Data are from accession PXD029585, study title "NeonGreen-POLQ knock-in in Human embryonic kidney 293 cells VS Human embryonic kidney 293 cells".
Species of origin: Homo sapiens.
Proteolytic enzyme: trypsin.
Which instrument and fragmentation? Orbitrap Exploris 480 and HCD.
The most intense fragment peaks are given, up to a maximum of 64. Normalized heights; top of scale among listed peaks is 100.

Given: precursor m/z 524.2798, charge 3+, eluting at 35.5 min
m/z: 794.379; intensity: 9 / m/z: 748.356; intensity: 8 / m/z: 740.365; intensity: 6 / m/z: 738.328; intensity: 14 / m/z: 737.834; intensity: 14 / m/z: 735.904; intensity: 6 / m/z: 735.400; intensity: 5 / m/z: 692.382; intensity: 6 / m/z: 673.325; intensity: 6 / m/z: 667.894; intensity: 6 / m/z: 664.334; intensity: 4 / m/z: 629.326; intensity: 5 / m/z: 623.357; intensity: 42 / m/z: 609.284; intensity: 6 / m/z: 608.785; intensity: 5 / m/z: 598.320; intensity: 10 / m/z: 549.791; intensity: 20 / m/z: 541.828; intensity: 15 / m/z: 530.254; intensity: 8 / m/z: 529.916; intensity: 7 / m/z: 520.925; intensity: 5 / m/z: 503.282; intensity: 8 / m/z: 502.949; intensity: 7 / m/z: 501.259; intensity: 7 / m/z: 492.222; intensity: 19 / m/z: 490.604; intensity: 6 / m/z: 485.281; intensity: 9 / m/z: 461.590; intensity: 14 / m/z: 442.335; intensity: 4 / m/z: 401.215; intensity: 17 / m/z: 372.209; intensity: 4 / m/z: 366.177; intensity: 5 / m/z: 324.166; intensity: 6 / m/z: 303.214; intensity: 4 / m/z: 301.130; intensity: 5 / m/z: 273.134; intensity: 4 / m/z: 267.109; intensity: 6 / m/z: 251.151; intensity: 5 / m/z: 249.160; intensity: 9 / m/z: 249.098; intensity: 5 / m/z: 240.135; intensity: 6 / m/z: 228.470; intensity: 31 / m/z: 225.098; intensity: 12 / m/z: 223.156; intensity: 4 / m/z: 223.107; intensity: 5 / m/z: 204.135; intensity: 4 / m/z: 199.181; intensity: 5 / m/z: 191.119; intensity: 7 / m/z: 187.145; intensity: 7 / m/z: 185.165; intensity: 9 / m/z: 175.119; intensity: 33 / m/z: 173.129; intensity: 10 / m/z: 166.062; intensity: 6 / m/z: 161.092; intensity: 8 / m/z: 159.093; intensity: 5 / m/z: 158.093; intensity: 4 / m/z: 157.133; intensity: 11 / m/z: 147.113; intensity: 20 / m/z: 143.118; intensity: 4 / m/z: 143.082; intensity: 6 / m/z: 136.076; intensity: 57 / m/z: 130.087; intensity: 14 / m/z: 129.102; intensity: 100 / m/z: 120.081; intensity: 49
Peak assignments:
m/z 175.119: y1
m/z 401.215: y3
m/z 629.326: y5
m/z 608.785: y10++
m/z 158.093: y1-NH3
m/z 136.076: imm. Y
m/z 609.284: y10++ iso1
Ranking:
#1 KILYEGTHLDPER	0.90
Modifications: none
Elemental formula: C70H111N19O22
Calculated monoisotopic mass: 1569.8151 Da
Share of listed intensity explained: 16%
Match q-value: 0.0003
Protein's organism: Homo sapiens
Neutral mass: 1569.818 Da
Order taken from the database: K1-L3, Y4-H8, L9-D10, P11-E12